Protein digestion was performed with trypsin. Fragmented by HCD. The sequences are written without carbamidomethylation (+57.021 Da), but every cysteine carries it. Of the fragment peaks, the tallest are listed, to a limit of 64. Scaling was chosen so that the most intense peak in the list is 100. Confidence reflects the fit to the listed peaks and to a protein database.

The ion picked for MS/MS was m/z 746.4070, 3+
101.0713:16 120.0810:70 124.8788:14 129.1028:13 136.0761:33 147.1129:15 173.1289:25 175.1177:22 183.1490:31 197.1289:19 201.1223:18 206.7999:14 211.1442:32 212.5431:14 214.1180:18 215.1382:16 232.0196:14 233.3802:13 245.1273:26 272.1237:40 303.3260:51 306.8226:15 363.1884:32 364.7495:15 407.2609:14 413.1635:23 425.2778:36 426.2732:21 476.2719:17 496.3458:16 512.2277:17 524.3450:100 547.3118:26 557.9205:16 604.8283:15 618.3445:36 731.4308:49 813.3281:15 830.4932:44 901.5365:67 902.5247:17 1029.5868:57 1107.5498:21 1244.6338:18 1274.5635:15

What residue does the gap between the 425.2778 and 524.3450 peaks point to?
Subtraction gives 99.0672, which matches the residue mass of valine (V) (99.0684).

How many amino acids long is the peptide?
The peptide has 24 residues.

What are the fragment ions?
147.11 y1 +K, 363.19 y3 +SE, 476.27 y4 +L, 547.31 y5 +A, 618.34 y6 +A, 731.43 y7 +I, 830.49 y8 +V, 901.54 y9 +A, 1029.59 y11 +GA, 211.14 b2 +PI, 425.28 b4 +TI, 524.35 b5 +V, 129.10 y1-18, 183.15 a2, 173.13 int(LS-28), 197.13 int(VP), 201.12 int(LS), 215.14 int(IT)

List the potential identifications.
  PITIVPAEDGSGAGAAVIAALSEK	0.99

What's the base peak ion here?
mz=524.3450; ion=b5; description=the first 5 residues (PITIV), charge 1+

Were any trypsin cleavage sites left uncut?
None.

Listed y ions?
y1, y3, y4, y5, y6, y7, y8, y9 and y11.